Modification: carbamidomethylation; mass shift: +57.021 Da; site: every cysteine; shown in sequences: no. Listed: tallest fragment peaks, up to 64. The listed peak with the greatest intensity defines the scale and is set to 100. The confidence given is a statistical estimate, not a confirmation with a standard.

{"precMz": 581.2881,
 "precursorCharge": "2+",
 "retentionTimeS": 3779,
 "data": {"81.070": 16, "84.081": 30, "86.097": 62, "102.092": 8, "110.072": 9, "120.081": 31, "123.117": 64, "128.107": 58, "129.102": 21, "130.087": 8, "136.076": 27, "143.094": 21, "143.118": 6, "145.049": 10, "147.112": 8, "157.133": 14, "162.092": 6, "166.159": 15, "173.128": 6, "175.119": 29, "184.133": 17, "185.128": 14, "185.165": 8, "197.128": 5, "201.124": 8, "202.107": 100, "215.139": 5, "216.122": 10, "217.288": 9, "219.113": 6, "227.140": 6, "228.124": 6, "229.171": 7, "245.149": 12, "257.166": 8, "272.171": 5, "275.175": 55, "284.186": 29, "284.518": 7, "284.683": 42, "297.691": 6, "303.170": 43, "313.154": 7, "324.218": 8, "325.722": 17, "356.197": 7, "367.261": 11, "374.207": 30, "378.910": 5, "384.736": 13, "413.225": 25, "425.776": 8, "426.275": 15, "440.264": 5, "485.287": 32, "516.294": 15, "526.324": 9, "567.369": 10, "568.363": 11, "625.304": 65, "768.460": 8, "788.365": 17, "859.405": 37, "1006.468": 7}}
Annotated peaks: 625.30 y5, 86.10 imm. L/I, 128.11 a1, 275.18 a2, 303.17 b2, 859.41 y7, 120.08 imm. F, 374.21 b3, 175.12 y1, 136.08 imm. Y, 413.23 y3, 788.37 y6, 110.07 imm. H, 1006.47 y8, 356.20 b3-18, 313.15 y5^2, 219.11 internal FA
Top candidate: (+42.01)-LFAYPDTHR
P(correct): 0.65
Not ruled out: none
Precursor neutral mass: 1160.562 Da

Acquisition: The sample material stems from Mus musculus. The sample: strain: C57BL/6; material: jejunum enterocytes. Protease used: trypsin. Fragmentation = HCD.